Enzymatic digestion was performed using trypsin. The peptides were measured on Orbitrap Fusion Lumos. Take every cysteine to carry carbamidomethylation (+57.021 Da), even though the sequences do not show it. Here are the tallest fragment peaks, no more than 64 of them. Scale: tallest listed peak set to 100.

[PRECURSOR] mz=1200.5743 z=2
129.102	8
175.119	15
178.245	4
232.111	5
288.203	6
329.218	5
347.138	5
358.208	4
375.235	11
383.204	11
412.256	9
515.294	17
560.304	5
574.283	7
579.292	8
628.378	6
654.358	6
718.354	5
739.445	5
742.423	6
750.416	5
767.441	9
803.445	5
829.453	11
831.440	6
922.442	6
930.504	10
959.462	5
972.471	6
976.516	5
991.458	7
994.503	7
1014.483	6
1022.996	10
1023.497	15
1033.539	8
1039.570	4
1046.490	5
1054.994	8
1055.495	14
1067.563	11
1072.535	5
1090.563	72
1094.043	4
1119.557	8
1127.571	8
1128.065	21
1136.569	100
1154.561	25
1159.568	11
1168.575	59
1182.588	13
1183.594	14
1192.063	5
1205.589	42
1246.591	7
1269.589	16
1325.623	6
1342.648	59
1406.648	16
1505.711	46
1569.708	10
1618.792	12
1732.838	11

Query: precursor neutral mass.
2399.134 Da, found by subtracting 1.00728 from the m/z and multiplying the difference by 2.

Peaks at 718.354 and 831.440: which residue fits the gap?
The distance between the peaks is 113.086, which fits the residue mass of leucine or isoleucine (L/I), 113.084.

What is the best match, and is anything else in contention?
1. KVTM(ox)QNLYHDGGFSNIGM(ox)SLR | 99%

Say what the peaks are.
1090.563 = y11-CH4SO, 1168.575 = prec-CH4SO²⁺, 1342.648 = y13-CH4SO, 1505.711 = y14-CH4SO, 1205.589 = y12-CH4SO, 1154.561 = y11, 515.294 = y5-CH4SO, 1406.648 = y13, 1269.589 = y12, 1023.497 = y9-NH3, 175.119 = y1, 1183.594 = b10-CH4SO 13C, 1182.588 = b10-CH4SO, 1618.792 = y15-CH4SO, 1067.563 = b9-CH4SO, 1732.838 = y16-CH4SO, 375.235 = y3, 829.453 = y8-CH4SO, 1569.708 = y14, 930.504 = b8-CH4SO, 767.441 = b7-CH4SO, 412.256 = b4-CH4SO, 1033.539 = y10-CH4SO, 579.292 = y5, 1246.591 = b10, 994.503 = b8, 831.440 = b7, 742.423 = y7-CH4SO, 654.358 = b6-CH4SO, 628.378 = y6-CH4SO, 288.203 = y2, 803.445 = a7, 976.516 = y9-CH4SO, 1192.063 = prec-NH3²⁺, 718.354 = b6, 329.218 = b3, 358.208 = y3-NH3

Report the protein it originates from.
Enoyl-[acyl-carrier-protein] reductase [NADH] (CLI71_03155, A0A1P8JJZ2), residues 243 to 263; it is shared, with other genes numbering 4.

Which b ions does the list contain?
b3, b6, b7, b8 and b10.